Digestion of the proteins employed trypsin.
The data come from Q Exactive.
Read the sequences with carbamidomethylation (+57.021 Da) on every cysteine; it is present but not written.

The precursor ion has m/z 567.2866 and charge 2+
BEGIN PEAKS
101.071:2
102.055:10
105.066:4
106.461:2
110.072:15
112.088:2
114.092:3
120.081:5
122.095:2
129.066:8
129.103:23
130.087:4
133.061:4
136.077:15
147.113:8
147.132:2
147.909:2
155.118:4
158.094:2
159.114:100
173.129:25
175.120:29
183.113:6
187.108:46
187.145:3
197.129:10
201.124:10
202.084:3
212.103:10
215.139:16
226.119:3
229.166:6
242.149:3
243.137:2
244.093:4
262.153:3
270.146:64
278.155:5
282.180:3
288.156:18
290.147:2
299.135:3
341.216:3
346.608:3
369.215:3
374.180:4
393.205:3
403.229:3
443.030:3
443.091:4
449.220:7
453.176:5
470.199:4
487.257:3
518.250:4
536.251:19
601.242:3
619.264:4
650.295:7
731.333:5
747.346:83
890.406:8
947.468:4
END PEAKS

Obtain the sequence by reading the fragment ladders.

Precursor m/z 567.2866, charge 2+, neutral mass 1132.559 Da.

y series | from C-terminus | start H2O + H+ (19.018):
y1 147.113: +128.095 = K
y2 278.155: +131.042 = M
y4 449.220: +171.065 = a gap (could be G + N, in either order)
y5 536.251: +87.031 = S
y6 650.295: +114.044 = N
y7 747.346: +97.051 = P
y9 947.468: +200.122 = a gap (could be L/I + S, or T + V, in either order)
The whole peptide (MH+) lies 186.10 above the last y ion, matching a gap (could be W, or S + V, in either order)

The b series goes from the N-terminus, and its starting value is a proton (1.007):
b2 187.108: +186.101 = a gap (could be S + V, in either order)
b3 288.156: +101.048 = T

Across the two ladders, b 288.156 to the complement of y 747.346: 99.07 = V

What the steps support is <186.101>TVPNS<171.065>MK; they leave the rest open.

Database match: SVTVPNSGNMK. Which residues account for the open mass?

- SV: calculated 186.100, observed 186.101
- GN: calculated 171.064, observed 171.065
Whole peptide: calculated 1132.555 Da, measured 1132.559.

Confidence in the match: firm, 99%
Peak labels: 159.114 a2, 747.346 y7, 270.146 b3-H2O, 187.108 b2, 173.129 internal VT-CO, 129.103 y1-H2O, 536.251 y5, 288.156 b3, 201.124 internal VT, 212.103 internal PN, 197.129 internal VP, 147.113 y1, 650.295 y6, 449.220 y4, 183.113 internal VT-H2O, 278.155 y2, 947.468 y9, 374.180 y7²⁺, 470.199 internal PNSGN, 130.087 y1-NH3, 369.215 b4-H2O, 601.242 internal PNSGNM, 299.135 internal PNS, 202.084 internal NS